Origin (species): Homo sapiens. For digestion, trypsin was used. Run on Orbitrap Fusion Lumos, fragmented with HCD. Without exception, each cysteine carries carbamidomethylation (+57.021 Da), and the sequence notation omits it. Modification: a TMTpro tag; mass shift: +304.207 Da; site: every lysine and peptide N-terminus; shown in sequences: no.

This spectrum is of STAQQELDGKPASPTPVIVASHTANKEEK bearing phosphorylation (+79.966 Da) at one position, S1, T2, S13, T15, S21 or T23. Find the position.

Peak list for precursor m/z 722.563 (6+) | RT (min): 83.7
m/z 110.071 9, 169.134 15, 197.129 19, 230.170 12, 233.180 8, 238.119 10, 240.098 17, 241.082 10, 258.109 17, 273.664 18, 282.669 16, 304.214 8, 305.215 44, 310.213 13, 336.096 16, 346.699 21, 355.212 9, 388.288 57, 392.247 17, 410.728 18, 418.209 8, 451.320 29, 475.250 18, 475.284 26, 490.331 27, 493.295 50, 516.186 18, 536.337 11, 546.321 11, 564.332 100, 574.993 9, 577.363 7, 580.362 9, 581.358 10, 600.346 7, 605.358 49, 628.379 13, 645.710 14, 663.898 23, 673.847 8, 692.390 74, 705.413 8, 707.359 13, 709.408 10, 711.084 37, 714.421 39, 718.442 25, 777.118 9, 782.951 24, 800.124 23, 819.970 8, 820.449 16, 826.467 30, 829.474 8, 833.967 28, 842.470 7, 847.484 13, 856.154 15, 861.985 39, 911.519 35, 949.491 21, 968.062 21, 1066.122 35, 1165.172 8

A fit to y16^3 at 777.118 and y16^2 at 1165.172 is obtained with S13 and not with T15. y14^3 at 711.084, y10^2 at 861.985 and y14^2 at 1066.122 will fit S13 but will not fit S21. When tested against y14^3 at 711.084, y7^2 at 714.421 and y10^2 at 861.985, the placement at S13 holds and the placement at T23 does not. Localized to S13: STAQQELDGKPAS[Phospho]PTPVIVASHTANKEEK.

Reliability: 90%
Runners-up: STAQQELDGKPASPT[Phospho]PVIVASHTANKEEK (prob. 10%)
Identified fragments, assuming the first:
ion	m/z
y1	451.320
y2	580.362
y3	709.408
y5^2	628.379
y6^2	663.898
y7^2	714.421
y8^2	782.951
y9^2	826.467
y10^2	861.985
y10^3	574.993
y11^2	911.519
y12^2	968.062
y12^3	645.710
y14^2	1066.122
y14^3	711.084
y16^2	1165.172
y16^3	777.118
b1	392.247
b2	493.295
b3	564.332
b4	692.390
b5	820.449
b6	949.491
b10^2	833.967
y7-H2O^2	705.413
b2-H2O	475.284
b3-H2O	546.321
a3	536.337
internal PV-CO	169.134
internal PV	197.129
internal QE-H2O	240.098
internal QE	258.109
internal PVI	310.213
internal PAS[Phospho]	336.096
internal GK	490.331
internal DGK	605.358
internal LDGK	718.442
imm. H	110.071
intact tag	305.215